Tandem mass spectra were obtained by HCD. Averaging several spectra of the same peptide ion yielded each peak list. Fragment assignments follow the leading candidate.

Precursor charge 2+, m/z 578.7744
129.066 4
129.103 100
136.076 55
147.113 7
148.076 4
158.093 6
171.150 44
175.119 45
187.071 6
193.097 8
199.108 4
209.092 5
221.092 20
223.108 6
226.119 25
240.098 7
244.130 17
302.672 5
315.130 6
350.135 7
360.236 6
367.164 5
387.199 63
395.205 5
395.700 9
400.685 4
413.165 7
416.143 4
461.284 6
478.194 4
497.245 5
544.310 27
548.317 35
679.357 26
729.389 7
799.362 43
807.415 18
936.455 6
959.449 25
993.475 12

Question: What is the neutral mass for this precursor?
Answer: Take the m/z, subtract 1.00728, multiply what remains by 2, and you get 1155.534 Da.

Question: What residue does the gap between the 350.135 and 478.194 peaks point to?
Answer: Subtraction gives 128.059, which matches the residue mass of glutamine (Q) (128.059).

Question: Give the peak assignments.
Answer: 175.119 y1, 360.236 y3, 461.284 y4, 548.317 y5, 679.357 y6, 807.415 y7, 936.455 y8, 993.475 y9, 497.245 y9²⁺, 221.092 b2, 350.135 b3, 478.194 b4, 158.093 y1-NH3, 395.205 y7-H2O²⁺, 395.700 y7-NH3²⁺, 193.097 a2, 315.130 GEQ internal, 136.076 imm. Y

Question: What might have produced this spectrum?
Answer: {"YGEQMSTGKR": "99%"}

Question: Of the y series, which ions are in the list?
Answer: y1, y3, y4, y5, y6, y7, y8 and y9.

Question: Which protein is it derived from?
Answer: Flagellar hook-associated protein 3 (flgL, P29744), residues 26 to 35.